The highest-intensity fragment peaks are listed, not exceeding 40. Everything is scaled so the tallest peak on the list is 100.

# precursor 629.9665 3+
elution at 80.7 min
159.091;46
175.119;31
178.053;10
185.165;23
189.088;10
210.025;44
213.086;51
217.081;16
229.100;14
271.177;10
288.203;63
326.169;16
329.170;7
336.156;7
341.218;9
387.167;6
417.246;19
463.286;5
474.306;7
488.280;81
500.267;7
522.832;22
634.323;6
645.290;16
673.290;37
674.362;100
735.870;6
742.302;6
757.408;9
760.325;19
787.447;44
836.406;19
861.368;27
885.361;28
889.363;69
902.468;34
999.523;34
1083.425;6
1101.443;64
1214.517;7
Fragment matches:
175.119 y(1) +R
288.203 y(2) +L
417.246 y(3) +E
488.280 y(4) +A
674.362 y(5) +W
787.447 y(6) +L
902.468 y(7) +D
999.523 y(8) +P
500.267 y(8)^2
836.406 y(14)^2
217.081 b(2) +TD
673.290 b(6)
760.325 b(7) +S
889.363 b(8) +E
1101.443 b(10) +PD
1214.517 b(11) +L
271.177 y(2)-NH3
329.170 y(5)-NH3^2
1083.425 b(10)-H2O
189.088 a(2)
645.290 a(6)
861.368 a(8)
213.086 PD internal
326.169 PDL internal
387.167 WAE internal
159.091 imm W
Likeliest peptide: TDGQRDSEPDLWAELR
Estimated confidence: 99%
Mods: none
Elemental formula: C79H122N24O30
Precursor mass error: +1.0 ppm
Backbone bonds with an ion: 11 of 15
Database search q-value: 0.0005
Source protein: Scavenger receptor cysteine-rich type 1 protein M130 isoform X1 (LOC106570622, A0A1S3M5V7)
Protein's organism: Salmo salar
Order not fixed by the main ion series: T1-D2, G3-D6

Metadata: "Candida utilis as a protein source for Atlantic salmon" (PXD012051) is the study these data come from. Origin (species): Salmo salar. Sample details: material: blood plasma. Digestion of the proteins employed trypsin. Acquisition instrument: Q Exactive.